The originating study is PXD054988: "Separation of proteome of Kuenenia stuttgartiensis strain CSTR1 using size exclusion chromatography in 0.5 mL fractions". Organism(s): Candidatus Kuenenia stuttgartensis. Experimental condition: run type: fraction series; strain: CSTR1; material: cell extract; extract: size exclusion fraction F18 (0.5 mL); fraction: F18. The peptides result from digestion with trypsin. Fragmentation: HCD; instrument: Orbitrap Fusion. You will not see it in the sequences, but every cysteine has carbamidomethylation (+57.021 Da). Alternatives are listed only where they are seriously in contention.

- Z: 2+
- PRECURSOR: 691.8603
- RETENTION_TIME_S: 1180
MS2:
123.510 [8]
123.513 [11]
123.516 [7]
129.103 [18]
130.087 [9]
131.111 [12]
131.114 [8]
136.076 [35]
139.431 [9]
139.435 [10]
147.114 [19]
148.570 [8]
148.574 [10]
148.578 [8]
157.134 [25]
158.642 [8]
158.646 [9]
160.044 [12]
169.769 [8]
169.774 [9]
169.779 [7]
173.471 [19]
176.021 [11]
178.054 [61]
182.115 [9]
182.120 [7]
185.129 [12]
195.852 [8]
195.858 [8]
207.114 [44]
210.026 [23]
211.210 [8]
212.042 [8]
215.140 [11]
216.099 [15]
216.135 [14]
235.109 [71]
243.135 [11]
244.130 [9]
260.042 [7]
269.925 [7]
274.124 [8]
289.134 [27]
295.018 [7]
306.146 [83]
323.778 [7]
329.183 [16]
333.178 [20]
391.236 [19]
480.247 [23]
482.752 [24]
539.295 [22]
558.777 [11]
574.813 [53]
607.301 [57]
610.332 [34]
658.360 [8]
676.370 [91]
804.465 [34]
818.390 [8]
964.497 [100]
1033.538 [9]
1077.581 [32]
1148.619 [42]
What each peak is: 147.114 y1 +K | 333.178 y3 +GE | 480.247 y4 +F | 676.370 y6 +PV | 804.465 y7 +K | 964.497 y8 +C | 482.752 y8^2 | 1077.581 y9 +I | 539.295 y9^2 | 1148.619 y10 +A | 574.813 y10^2 | 610.332 y11^2 +A | 235.109 b2 +YA | 306.146 b3 +A | 129.103 y1-H2O | 130.087 y1-NH3 | 658.360 y6-H2O | 207.114 a2 | 157.134 int AI-CO | 185.129 int AI | 274.124 int IC | 289.134 int CK | 136.076 imm. Y
Proposed peptide: YAAICKPVFGEK, confident, 99%
Modifications: only the fixed ones
Precursor mass error: -0.3 ppm
Matched intensity: 62%
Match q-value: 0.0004